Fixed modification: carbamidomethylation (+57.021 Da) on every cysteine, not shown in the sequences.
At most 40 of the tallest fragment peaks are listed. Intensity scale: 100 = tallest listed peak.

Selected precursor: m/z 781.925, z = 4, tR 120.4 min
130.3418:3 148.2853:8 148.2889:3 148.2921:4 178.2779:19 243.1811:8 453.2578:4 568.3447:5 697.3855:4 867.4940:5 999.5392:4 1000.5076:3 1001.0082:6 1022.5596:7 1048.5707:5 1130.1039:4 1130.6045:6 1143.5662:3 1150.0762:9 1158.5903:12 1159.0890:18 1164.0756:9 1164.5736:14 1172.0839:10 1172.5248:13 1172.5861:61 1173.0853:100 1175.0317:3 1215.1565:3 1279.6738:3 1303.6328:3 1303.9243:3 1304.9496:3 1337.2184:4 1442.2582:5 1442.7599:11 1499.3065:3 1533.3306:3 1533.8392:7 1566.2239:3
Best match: KPDPLEIGYQAHLPPESLSQLVSRQPPK
Certainty: weak
Lower-ranked matches: none
Neutral mass: 3123.671 Da
Peak identities:
m/z 1442.76: z26(2+) 13C
m/z 243.18: c2
m/z 1130.60: z20(2+) 13C
m/z 1442.26: z26(2+)
m/z 568.34: c5
m/z 1048.57: z19(2+)
m/z 867.49: c8
m/z 453.26: z4
m/z 1337.22: c24(2+)
m/z 697.39: c6
m/z 1130.10: z20(2+)
m/z 1279.67: z23(2+)
m/z 1215.16: z22(2+)

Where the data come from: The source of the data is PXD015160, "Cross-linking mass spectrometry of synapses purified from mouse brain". The specimen is from Mus musculus. Recorded for this sample: material: hippocampal synaptosomes; treatment: DSSO cross-linking. The enzyme used for digestion was trypsin. Fragmentation was carried out by ETD, with LTQ Orbitrap as the instrument.